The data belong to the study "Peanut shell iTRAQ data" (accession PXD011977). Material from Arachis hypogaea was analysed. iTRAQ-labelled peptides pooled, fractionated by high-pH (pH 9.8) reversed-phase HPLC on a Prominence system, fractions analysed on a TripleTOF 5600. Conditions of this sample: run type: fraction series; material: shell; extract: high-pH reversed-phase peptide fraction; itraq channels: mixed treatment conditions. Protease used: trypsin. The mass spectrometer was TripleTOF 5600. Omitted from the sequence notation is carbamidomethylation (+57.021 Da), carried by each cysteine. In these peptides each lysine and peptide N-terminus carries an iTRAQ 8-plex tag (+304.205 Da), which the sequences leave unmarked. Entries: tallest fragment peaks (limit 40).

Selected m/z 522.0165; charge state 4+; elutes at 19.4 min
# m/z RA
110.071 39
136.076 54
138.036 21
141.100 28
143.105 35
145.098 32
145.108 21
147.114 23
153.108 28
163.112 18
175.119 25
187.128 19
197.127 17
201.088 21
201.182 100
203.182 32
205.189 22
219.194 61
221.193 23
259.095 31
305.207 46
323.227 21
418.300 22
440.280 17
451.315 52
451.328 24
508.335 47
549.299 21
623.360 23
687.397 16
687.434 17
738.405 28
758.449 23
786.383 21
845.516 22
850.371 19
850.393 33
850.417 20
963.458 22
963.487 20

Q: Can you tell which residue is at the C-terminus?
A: K (lysine).

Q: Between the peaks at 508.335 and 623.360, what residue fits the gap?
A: The step is 115.025; aspartate (D) has residue mass 115.027 and matches it.

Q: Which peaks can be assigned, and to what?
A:
* 451.32 = y1
* 508.34 = y2
* 850.39 = b5
* 738.41 = y4
* 623.36 = y3
* 549.30 = b2
* 963.49 = b6

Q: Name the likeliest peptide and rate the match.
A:
* PM[Oxidation]EDGLAEAIDDGK (highly likely)
* P[Oxidation]MEDGLAEAIDDGK (less likely)

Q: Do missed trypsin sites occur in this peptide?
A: No, none.

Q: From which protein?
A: Tr-type G domain-containing protein (Ahy_B08g091358, A0A444Y212), residues 722 to 735 (not unique: other genes encoding it, 5).

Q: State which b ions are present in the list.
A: b2, b5 and b6.

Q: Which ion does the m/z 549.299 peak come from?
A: m/z 549.299 = b2; the first 2 residues (PM), charge 1+.